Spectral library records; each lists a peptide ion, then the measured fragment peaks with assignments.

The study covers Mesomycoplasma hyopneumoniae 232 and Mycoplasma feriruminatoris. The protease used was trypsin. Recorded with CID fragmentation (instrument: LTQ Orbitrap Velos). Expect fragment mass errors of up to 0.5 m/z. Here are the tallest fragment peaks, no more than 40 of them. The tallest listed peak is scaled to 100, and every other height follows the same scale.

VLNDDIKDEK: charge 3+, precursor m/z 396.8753
(143.05 | 1); (185.12 | 10) [a2]; (186.21 | 1);
(213.19 | 6) [b2]; (240.22 | 1); (258.16 | 8) [y2-H2O];
(276.15 | 13) [y2]; (277.21 | 1); (316.81 | 23) [y5 2+];
(345.05 | 1); (357.26 | 2); (431.84 | 2);
(457.40 | 12) [b8 2+]; (480.16 | 4); (480.82 | 1);
(488.90 | 100) [y8 2+]; (489.77 | 4); (519.32 | 1);
(521.58 | 1); (536.58 | 2); (540.34 | 1);
(545.47 | 50) [y9 2+]; (546.35 | 2); (557.28 | 7) [b5];
(558.24 | 1) [b5 13C]; (566.41 | 1); (622.35 | 5);
(623.42 | 1); (701.36 | 12); (702.34 | 3);
(814.50 | 1)
Confidence in the match: very strong

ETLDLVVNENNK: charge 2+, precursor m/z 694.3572
(375.20 | 5) [y3]; (395.23 | 5); (441.21 | 25) [b4-H2O];
(442.26 | 5); (459.23 | 5) [b4]; (486.18 | 4) [y4-H2O];
(504.28 | 8) [y4]; (524.34 | 3); (526.36 | 8);
(540.31 | 5); (554.30 | 34) [b5-H2O]; (555.33 | 8) [b5-H2O 13C];
(558.27 | 5); (572.32 | 8) [b5]; (579.47 | 6) [y10 2+];
(601.32 | 5) [y5-NH3]; (607.46 | 4); (618.35 | 55) [y5];
(619.37 | 11) [y5 13C]; (625.39 | 5); (626.43 | 5);
(635.45 | 5); (639.39 | 4); (643.35 | 4);
(653.36 | 41) [b6-H2O]; (654.37 | 7) [b6-H2O 13C]; (700.39 | 6) [y6-NH3];
(717.41 | 100) [y6]; (718.40 | 25) [y6 13C]; (752.41 | 11) [b7-H2O];
(770.43 | 9) [b7]; (799.47 | 4) [y7-NH3]; (816.48 | 50) [y7];
(817.47 | 17) [y7 13C]; (818.56 | 4); (929.58 | 9) [y8];
(930.57 | 5) [y8 13C]; (1044.53 | 11) [y9]; (1045.56 | 4) [y9 13C];
(1157.70 | 4) [y10]
Confidence in the match: very strong

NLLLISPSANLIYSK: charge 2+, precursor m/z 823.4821
(313.27 | 3) [a3]; (324.21 | 3) [b3-NH3]; (341.22 | 25) [b3];
(397.22 | 9) [y3]; (409.40 | 5); (437.19 | 4);
(454.35 | 25) [b4]; (455.31 | 5) [b4 13C]; (522.50 | 3);
(523.43 | 5); (524.42 | 5); (539.52 | 3) [a5];
(541.46 | 4); (550.41 | 6) [b5-NH3]; (567.52 | 19) [b5];
(568.55 | 3) [b5 13C]; (619.47 | 3); (636.49 | 3) [b6-H2O];
(637.47 | 9) [b6-NH3]; (638.53 | 3) [b6-NH3 13C]; (654.48 | 14) [b6];
(655.54 | 4) [b6 13C]; (709.98 | 5) [y13 2+]; (710.65 | 3);
(971.62 | 3); (992.64 | 74) [y9]; (993.64 | 26) [y9 13C];
(1079.68 | 100) [y10]; (1080.66 | 45) [y10 13C]; (1136.87 | 3) [b11];
(1192.79 | 39) [y11]; (1193.71 | 24) [y11 13C]; (1249.88 | 11) [b12];
(1250.89 | 4) [b12 13C]; (1305.87 | 16) [y12]; (1306.89 | 12) [y12 13C];
(1412.86 | 3) [b13]; (1413.96 | 4); (1419.14 | 3);
(1420.03 | 3)
Confidence in the match: very strong

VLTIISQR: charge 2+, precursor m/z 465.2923
(169.07 | 3); (185.12 | 19) [a2]; (187.15 | 3);
(197.10 | 6); (213.08 | 19) [b2]; (215.11 | 4);
(296.17 | 7) [b3-H2O]; (303.16 | 7) [y2]; (310.17 | 3);
(314.19 | 11) [b3]; (341.44 | 3); (350.24 | 40) [y6-H2O 2+];
(359.26 | 8) [y6 2+]; (376.17 | 3); (381.25 | 13);
(382.26 | 2); (390.19 | 43) [y3]; (391.29 | 5) [y3 13C];
(399.33 | 5) [a4]; (406.85 | 29) [y7-H2O 2+]; (409.26 | 26) [b4-H2O];
(410.29 | 4); (413.82 | 35); (415.84 | 4) [y7 2+];
(427.25 | 10) [b4]; (503.28 | 100) [y4]; (504.28 | 12) [y4 13C];
(512.36 | 3) [a5]; (522.33 | 11) [b5-H2O]; (540.38 | 9) [b5];
(541.37 | 2) [b5 13C]; (570.99 | 3); (609.32 | 3) [b6-H2O];
(616.38 | 30) [y5]; (617.34 | 6) [y5 13C]; (699.37 | 2) [y6-H2O];
(717.44 | 97) [y6]; (718.39 | 22) [y6 13C]; (727.47 | 4) [a7];
(830.50 | 3) [y7]
Confidence in the match: very strong

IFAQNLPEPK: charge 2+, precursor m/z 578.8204
(233.11 | 26) [a2]; (244.14 | 16) [y2]; (261.09 | 23) [b2];
(332.20 | 7) [b3]; (355.23 | 6) [y3-H2O]; (448.76 | 10) [y8 2+];
(460.24 | 6) [b4]; (464.53 | 11); (470.20 | 72) [y4];
(471.28 | 14) [y4 13C]; (492.92 | 27); (493.90 | 6);
(513.54 | 7); (514.46 | 8); (521.41 | 6);
(522.43 | 21) [y9 2+]; (529.31 | 10); (534.37 | 8);
(535.38 | 6); (538.40 | 9); (540.38 | 10);
(542.33 | 8); (543.46 | 6); (547.64 | 8);
(550.28 | 5); (602.41 | 6); (642.40 | 6);
(670.35 | 17) [b6-NH3]; (671.45 | 7) [b6-NH3 13C]; (687.46 | 21) [b6];
(688.41 | 7) [b6 13C]; (697.38 | 33) [y6]; (698.41 | 7) [y6 13C];
(825.42 | 26) [y7]; (826.50 | 10) [y7 13C]; (896.49 | 100) [y8];
(897.48 | 38) [y8 13C]; (913.42 | 16) [b8]; (914.55 | 5) [b8 13C];
(1043.57 | 8) [y9]
Confidence in the match: very strong